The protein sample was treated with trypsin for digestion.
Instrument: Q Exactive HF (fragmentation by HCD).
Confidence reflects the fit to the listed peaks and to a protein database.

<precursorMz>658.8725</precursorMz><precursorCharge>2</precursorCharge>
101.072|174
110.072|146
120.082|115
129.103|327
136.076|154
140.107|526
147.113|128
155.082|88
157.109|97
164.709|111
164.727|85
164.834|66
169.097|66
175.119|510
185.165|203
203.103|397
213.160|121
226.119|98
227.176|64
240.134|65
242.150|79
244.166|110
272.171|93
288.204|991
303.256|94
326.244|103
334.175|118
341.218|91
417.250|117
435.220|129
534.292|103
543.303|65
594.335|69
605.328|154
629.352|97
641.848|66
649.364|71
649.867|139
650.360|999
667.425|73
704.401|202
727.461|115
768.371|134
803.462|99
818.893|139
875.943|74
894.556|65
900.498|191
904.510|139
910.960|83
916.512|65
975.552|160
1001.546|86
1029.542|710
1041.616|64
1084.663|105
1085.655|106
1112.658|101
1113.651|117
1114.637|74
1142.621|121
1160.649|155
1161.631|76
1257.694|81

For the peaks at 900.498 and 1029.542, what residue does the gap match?
The step is 129.044; glutamate (E) has residue mass 129.043 and matches it.

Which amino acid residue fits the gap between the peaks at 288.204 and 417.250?
Gap: 129.046 | Match: glutamate (E) | Residue mass: 129.043

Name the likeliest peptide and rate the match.
1) RLMKELEEIR	very high

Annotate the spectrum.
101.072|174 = n/a
110.072|146 = n/a
120.082|115 = n/a
129.103|327 = n/a
136.076|154 = n/a
140.107|526 = n/a
147.113|128 = n/a
155.082|88 = n/a
157.109|97 = y1-H2O
164.709|111 = n/a
164.727|85 = n/a
164.834|66 = n/a
169.097|66 = n/a
175.119|510 = y1
185.165|203 = n/a
203.103|397 = n/a
213.160|121 = n/a
226.119|98 = n/a
227.176|64 = n/a
240.134|65 = n/a
242.150|79 = n/a
244.166|110 = n/a
272.171|93 = n/a
288.204|991 = y2
303.256|94 = n/a
326.244|103 = n/a
334.175|118 = n/a
341.218|91 = n/a
417.250|117 = y3
435.220|129 = n/a
534.292|103 = n/a
543.303|65 = n/a
594.335|69 = n/a
605.328|154 = n/a
629.352|97 = n/a
641.848|66 = n/a
649.364|71 = n/a
649.867|139 = p-H2O²⁺
650.360|999 = p-NH3²⁺
667.425|73 = n/a
704.401|202 = n/a
727.461|115 = n/a
768.371|134 = n/a
803.462|99 = n/a
818.893|139 = n/a
875.943|74 = n/a
894.556|65 = n/a
900.498|191 = b7
904.510|139 = n/a
910.960|83 = n/a
916.512|65 = y7
975.552|160 = n/a
1001.546|86 = a8
1029.542|710 = b8
1041.616|64 = n/a
1084.663|105 = n/a
1085.655|106 = n/a
1112.658|101 = n/a
1113.651|117 = n/a
1114.637|74 = a9
1142.621|121 = b9
1160.649|155 = n/a
1161.631|76 = n/a
1257.694|81 = n/a

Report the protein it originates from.
Ubiquitin-conjugating enzyme E2 L3 (UBE2L3, P68036), residues 6 to 15 (other genes whose proteins hold it: 1).

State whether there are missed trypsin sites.
Missed sites: 2, after R1 and K4.

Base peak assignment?
The m/z 650.360 peak is p-NH3²⁺, meaning the whole peptide after loss of ammonia.